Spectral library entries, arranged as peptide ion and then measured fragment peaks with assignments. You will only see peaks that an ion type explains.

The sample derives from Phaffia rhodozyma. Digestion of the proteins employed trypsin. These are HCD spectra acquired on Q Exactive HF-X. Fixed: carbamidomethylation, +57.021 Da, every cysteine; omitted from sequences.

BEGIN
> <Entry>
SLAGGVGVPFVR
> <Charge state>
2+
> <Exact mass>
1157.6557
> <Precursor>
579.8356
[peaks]
(120.081,0.07) [Imm-F]
(173.128,1.00) [a2]
(175.119,0.15) [y1]
(186.087,0.07) [internal AGG]
(201.123,0.71) [b2]
(254.150,0.04) [b3-H2O]
(257.160,0.15) [y2-NH3]
(272.160,0.09) [b3]
(285.155,0.06) [internal AGGV]
(368.192,0.13) [b5-H2O]
(386.202,0.04) [b5]
(501.282,0.13) [y4-NH3]
(518.308,0.59) [y4]
(524.282,0.04) [b7-H2O]
(617.376,0.08) [y5]
(674.398,0.86) [y6]
(773.466,0.15) [y7]
(830.488,0.19) [y8]
(887.509,0.60) [y9]
(958.546,0.66) [y10]
END
Conf.: almost certain

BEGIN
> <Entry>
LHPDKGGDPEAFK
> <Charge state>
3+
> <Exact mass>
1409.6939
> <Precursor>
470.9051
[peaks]
(110.072,0.63) [Imm-H]
(120.081,0.20) [Imm-F]
(129.102,0.73) [y1-H2O]
(130.086,0.25) [y1-NH3]
(147.113,0.41) [y1]
(183.113,0.17) [y3 2+]
(223.155,0.35) [a2]
(251.150,1.00) [b2]
(294.181,0.13) [y2]
(474.742,0.19) [y9 2+]
(570.250,0.30) [internal PDKGGD]
(580.783,0.45) [y11 2+]
END
Conf.: almost certain

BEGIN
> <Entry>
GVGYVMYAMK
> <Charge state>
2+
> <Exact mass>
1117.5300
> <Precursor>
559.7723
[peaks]
(129.102,1.00) [a2]
(130.086,0.06) [y1-NH3]
(136.076,0.28) [Imm-Y]
(147.113,0.12) [y1]
(157.097,0.27) [b2]
(193.097,0.17) [internal GY-CO]
(214.118,0.10) [b3]
(221.092,0.09) [internal GY]
(278.153,0.11) [y2]
(320.160,0.11) [internal VGY]
(349.188,0.18) [y3]
(366.147,0.07) [internal MYA]
(394.179,0.05) [internal YVM]
(512.255,0.16) [y4]
(643.295,0.19) [y5]
(742.362,0.25) [y6]
(962.446,0.29) [y8]
END
Conf.: almost certain

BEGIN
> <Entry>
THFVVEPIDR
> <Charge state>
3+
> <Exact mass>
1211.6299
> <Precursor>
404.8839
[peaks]
(110.071,0.10) [Imm-H]
(120.081,0.23) [Imm-F]
(175.119,0.47) [y1]
(239.114,0.40) [b2]
(250.645,0.42) [y4 2+]
(272.135,0.04) [y2-H2O]
(273.119,0.06) [y2-NH3]
(290.146,0.21) [y2]
(386.182,0.61) [b3]
(403.230,0.27) [y3]
(457.256,0.08) [a4]
(467.239,0.05) [b4-H2O]
(483.254,0.05) [y4-NH3]
(485.250,0.55) [b4]
(500.282,1.00) [y4]
(556.324,0.05) [a5]
(584.318,0.21) [b5]
(611.314,0.15) [y5-H2O]
(629.324,0.06) [y5]
END
Conf.: almost certain

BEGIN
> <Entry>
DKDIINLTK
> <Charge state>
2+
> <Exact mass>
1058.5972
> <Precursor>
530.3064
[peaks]
(129.102,1.00) [y1-H2O]
(130.086,0.18) [y1-NH3]
(147.113,0.32) [y1]
(226.119,0.51) [b2-H2O]
(244.129,0.22) [b2]
(248.160,0.22) [y2]
(359.156,0.17) [b3]
(472.792,0.21) [y8 2+]
(475.288,0.19) [y4]
(588.372,0.33) [y5]
(701.455,0.29) [y6]
(816.482,0.74) [y7]
END
Conf.: almost certain